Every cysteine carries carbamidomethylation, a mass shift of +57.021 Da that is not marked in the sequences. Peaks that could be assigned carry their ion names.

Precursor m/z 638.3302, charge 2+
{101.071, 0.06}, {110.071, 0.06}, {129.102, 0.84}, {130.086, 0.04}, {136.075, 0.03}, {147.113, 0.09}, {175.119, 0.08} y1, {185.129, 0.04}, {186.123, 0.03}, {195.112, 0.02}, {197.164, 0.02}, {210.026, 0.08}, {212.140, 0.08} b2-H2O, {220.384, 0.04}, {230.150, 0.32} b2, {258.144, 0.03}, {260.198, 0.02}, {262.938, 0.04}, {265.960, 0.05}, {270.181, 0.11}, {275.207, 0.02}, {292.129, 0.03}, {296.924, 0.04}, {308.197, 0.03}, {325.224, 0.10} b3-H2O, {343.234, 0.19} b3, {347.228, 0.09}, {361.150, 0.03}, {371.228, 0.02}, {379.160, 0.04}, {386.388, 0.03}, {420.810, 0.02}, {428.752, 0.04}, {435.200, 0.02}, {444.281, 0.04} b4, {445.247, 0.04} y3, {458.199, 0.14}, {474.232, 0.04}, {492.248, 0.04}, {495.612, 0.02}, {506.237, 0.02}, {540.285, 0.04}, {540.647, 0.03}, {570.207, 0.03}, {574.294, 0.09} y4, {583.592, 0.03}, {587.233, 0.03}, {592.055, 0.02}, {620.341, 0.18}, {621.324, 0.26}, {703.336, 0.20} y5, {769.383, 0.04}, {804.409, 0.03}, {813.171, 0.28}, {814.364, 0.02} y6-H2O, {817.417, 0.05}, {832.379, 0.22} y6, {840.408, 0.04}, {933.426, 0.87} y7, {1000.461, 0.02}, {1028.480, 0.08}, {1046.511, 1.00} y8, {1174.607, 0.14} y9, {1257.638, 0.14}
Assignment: TKLTEEEK[Formyl]NR - probable, 90%
Modifications: formylation on K8 | Explained intensity: 49% | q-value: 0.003 | Protein: Alpha-S2-casein (CSN1S2, P02663) | Neutral mass: 1274.646 Da | Order not fixed by the main ion series: K8-N9

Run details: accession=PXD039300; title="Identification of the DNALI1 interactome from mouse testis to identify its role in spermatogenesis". Derived from Mus musculus. The sample: material: testis; genotype: wild type; treatment: anti-DNALI1 immunoprecipitation; extract: anti-DNALI1 immunoprecipitate; method: Orbitrap Fusion HCD DDA. Proteins were cut into peptides with trypsin. Note that fragments of known charge are reported as if singly charged.